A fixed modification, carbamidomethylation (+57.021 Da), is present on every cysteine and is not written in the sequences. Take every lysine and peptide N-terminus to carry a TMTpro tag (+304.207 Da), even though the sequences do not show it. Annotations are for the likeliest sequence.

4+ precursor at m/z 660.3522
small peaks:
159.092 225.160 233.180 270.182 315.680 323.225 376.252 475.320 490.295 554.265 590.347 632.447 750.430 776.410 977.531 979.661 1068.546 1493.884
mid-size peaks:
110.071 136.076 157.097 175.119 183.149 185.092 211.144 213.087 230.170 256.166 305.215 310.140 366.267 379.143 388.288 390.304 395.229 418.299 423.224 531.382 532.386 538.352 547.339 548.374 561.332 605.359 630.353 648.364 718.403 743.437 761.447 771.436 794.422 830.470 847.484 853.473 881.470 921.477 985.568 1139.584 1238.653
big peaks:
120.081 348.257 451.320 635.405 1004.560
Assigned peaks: y1 +K = 451.320, y2 +S = 538.352, y3 +P = 635.405, y4 +D = 750.430, y5 +P = 847.484, b1 +A = 376.252, b2 +N = 490.295, b3 +A = 561.332, b4 +S = 648.364, b5 +I = 761.447, b6 +C = 921.477, b7 +F = 1068.546, b8 +A = 1139.584, b9 +V = 1238.653, b4-H2O = 630.353, b5-H2O = 743.437, a1 = 348.257, internal-PS-CO = 157.097, internal-PL-CO = 183.149, internal-PS = 185.092, internal-PL = 211.144, internal-PD = 213.087, internal-PDP = 310.140, internal-CFA = 379.143, internal-PDPL = 423.224, internal-PDPLM = 554.265, imm(F) = 120.081, tag ion = 305.215
First choice: ANASICFAVPDPLMPDPSK
Confidence: very high
Theoretical neutral mass: 2637.3792 Da; Bond coverage: 14 of 18; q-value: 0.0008; From protein: Interferon-inducible double-stranded RNA-dependent protein kinase activator A (Prkra, Q4V8C7); Protein positions: 101-119; Organism: Rattus norvegicus; Measured neutral mass: 2637.380 Da

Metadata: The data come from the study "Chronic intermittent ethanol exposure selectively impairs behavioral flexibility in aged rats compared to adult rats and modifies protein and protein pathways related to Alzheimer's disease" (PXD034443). This one is from Rattus norvegicus. Sample details: material: hippocampus; time: aged (70 weeks old at start); tmt mix: ethanol gavage and water gavage rats; fraction: 6. The peptides result from digestion with trypsin. Source instrument: Q Exactive HF.